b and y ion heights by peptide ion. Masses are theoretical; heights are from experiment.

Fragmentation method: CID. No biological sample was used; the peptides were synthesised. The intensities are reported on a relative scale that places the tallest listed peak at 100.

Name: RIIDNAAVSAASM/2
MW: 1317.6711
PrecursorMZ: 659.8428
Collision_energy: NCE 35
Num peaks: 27
237.090 15 y2
270.192 2 b2
308.127 8 y3
342.195 2 b6++
379.165 6 y4
383.277 5 b3
427.248 9 b8++
466.197 45 y5
470.764 4 b9++
498.303 8 b4
506.283 20 b10++
541.801 68 b11++
565.265 13 y6
585.317 80 b12++
612.346 9 b5
636.302 15 y7
683.383 8 b6
707.339 3 y8
754.421 19 b7
821.382 4 y9
853.489 100 b8
936.409 4 y10
940.521 18 b9
1011.558 24 b10
1049.493 2 y11
1082.595 37 b11
1169.627 4 b12

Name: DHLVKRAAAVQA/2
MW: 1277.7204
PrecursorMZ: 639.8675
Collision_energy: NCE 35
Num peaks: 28
218.114 3 y2
253.093 11 b2
317.182 3 y3
366.177 12 b3
375.224 1 b6++
388.219 2 y4
446.262 2 b8++
457.283 1 y9++
459.256 2 y5
465.246 6 b4
481.780 4 b9++
513.825 3 y10++
530.293 15 y6
531.314 22 b10++
582.354 68 y11++
593.341 4 b5
595.344 100 b11++
686.394 9 y7
749.442 9 b6
814.489 13 y8
820.479 2 b7
891.516 7 b8
913.558 13 y9
962.553 8 b9
1026.642 10 y10
1061.621 17 b10
1163.701 1 y11
1189.680 1 b11

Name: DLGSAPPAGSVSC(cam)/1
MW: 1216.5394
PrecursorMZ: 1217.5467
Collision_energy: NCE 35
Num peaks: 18
365.149 1 y3
444.209 1 b5
452.181 1 y4
509.202 2 y5
541.262 1 b6
580.240 1 y6
638.314 1 b7
677.292 3 y7
709.352 2 b8
766.373 2 b9
774.345 100 y8
845.382 7 y9
853.405 2 b10
932.414 1 y10
952.473 8 b11
989.436 6 y11
1039.505 6 b12
1102.520 1 y12

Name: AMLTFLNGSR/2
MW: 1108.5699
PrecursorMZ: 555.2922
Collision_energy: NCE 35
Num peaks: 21
175.119 4 y1
203.085 8 b2
262.151 2 y2
316.169 6 b3
319.172 8 y3
347.188 1 y6++
397.711 1 y7++
417.217 11 b4
433.215 20 y4
454.253 24 y8++
519.774 4 y9++
546.299 100 y5
564.285 4 b5
677.369 10 b6
693.368 26 y6
791.412 3 b7
794.416 32 y7
848.433 2 b8
907.500 22 y8
935.466 2 b9
1038.540 1 y9

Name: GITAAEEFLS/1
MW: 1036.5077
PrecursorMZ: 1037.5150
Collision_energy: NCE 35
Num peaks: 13
343.198 1 b4
366.202 1 y3
414.235 1 b5
495.245 1 y4
543.277 3 b6
624.288 1 y5
672.320 9 b7
695.325 1 y6
766.362 1 y7
819.388 48 b8
867.409 2 y8
932.472 100 b9
980.494 1 y9

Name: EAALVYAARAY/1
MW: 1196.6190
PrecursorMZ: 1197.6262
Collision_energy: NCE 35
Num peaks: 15
385.208 2 b4
409.219 1 y3
480.257 3 y4
484.277 5 b5
551.294 6 y5
647.340 7 b6
714.357 7 y6
718.377 8 b7
789.414 7 b8
813.425 6 y7
926.509 6 y8
945.515 100 b9
997.547 8 y9
1016.552 43 b10
1068.584 96 y10

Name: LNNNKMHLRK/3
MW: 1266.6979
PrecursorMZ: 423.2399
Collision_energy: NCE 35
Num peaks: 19
147.113 4 y1
152.111 1 y2++
228.134 10 b2
277.182 10 y4++
303.214 5 y2
342.177 16 b3
342.702 16 y5++
358.181 7 b6++
426.711 2 b7++
463.771 10 y7++
520.793 99 y8++
553.357 22 y4
561.303 49 b9++
577.814 100 y9++
584.315 14 b5
684.397 3 y5
715.356 3 b6
852.414 1 b7
965.499 1 b8

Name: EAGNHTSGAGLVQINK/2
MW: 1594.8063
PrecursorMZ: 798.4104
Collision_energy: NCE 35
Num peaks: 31
261.156 15 y2
372.151 6 b4
374.240 18 y3
413.178 2 b9++
498.231 12 b11++
502.298 21 y4
509.210 18 b5
601.367 30 y5
610.258 11 b6
611.794 13 b13++
612.838 17 y12++
669.860 4 y13++
697.290 27 b7
698.371 29 y14++
714.451 19 y6
725.358 38 b15++
733.889 29 y15++
754.311 100 b8
771.472 97 y7
825.349 6 b9
842.509 12 y8
882.370 10 b10
899.531 30 y9
986.563 61 y10
995.454 27 b11
1087.611 81 y11
1094.522 35 b12
1222.581 13 b13
1224.670 9 y12
1335.665 14 b14
1449.708 12 b15

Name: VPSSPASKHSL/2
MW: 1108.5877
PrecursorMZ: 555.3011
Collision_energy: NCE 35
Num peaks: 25
197.128 10 b2
219.134 8 y2
284.160 4 b3
286.164 1 y5++
356.193 10 y3
370.208 10 y7++
371.193 7 b4
413.725 4 y8++
446.238 14 b9++
457.241 12 y9++
468.245 3 b5
484.288 2 y4
489.754 74 b10++
505.767 100 y10++
539.282 2 b6
571.320 3 y5
626.314 1 b7
642.357 3 y6
739.410 36 y7
754.409 14 b8
826.442 9 y8
891.468 4 b9
913.474 20 y9
978.500 3 b10
1010.527 2 y10

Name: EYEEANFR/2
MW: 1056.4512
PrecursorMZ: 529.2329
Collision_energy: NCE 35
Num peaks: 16
175.119 7 y1
254.137 1 y4++
293.113 7 b2
322.187 76 y2
383.180 16 y6++
422.156 5 b3
436.230 91 y3
464.712 1 y7++
507.267 100 y4
551.198 4 b4
622.235 4 b5
636.310 52 y5
736.278 2 b6
765.353 24 y6
883.347 2 b7
928.416 1 y7

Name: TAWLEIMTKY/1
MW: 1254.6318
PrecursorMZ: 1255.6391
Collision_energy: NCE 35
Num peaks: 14
359.171 3 b3
411.224 7 y3
472.255 15 b4
542.264 33 y4
601.298 58 b5
655.348 32 y5
714.382 100 b6
784.391 12 y6
845.423 54 b7
897.475 11 y7
946.470 69 b8
1074.565 29 b9
1083.554 23 y8
1154.591 2 y9

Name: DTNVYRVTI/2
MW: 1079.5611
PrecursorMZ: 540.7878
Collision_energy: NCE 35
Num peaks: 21
217.082 5 b2
233.150 13 y2
244.663 1 y4++
326.195 1 y5++
331.125 14 b3
332.218 5 y3
375.182 1 b6++
424.717 3 b7++
430.193 50 b4
432.751 8 y7++
475.241 61 b8++
483.274 1 y8++
488.319 13 y4
593.257 5 b5
651.382 100 y5
749.358 9 b6
750.451 13 y6
848.426 25 b7
864.494 13 y7
949.474 18 b8
965.541 1 y8

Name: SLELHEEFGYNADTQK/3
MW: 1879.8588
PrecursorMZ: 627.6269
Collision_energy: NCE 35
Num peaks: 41
201.123 9 b2
246.127 4 y4++
275.171 11 y2
330.166 8 b3
338.667 17 y6++
355.179 7 b6++
376.219 12 y3
419.701 7 b7++
420.198 24 y7++
443.250 8 b4
448.709 15 y8++
491.246 49 y4
493.235 21 b8++
521.746 44 b9++
522.243 44 y9++
562.283 67 y5
580.309 19 b5
586.765 14 y10++
603.277 92 b10++
660.299 43 b11++
676.326 100 y6
695.817 28 b12++
709.352 4 b6
719.815 12 y12++
753.331 15 b13++
776.357 17 y13++
803.855 12 b14++
838.394 29 b7
839.389 37 y7
840.879 64 y14++
867.884 15 b15++
896.411 27 y8
897.421 17 y15++
985.463 23 b8
1042.484 30 b9
1043.479 18 y9
1172.522 1 y10
1205.547 12 b10
1301.564 1 y11
1319.590 1 b11
1390.627 1 b12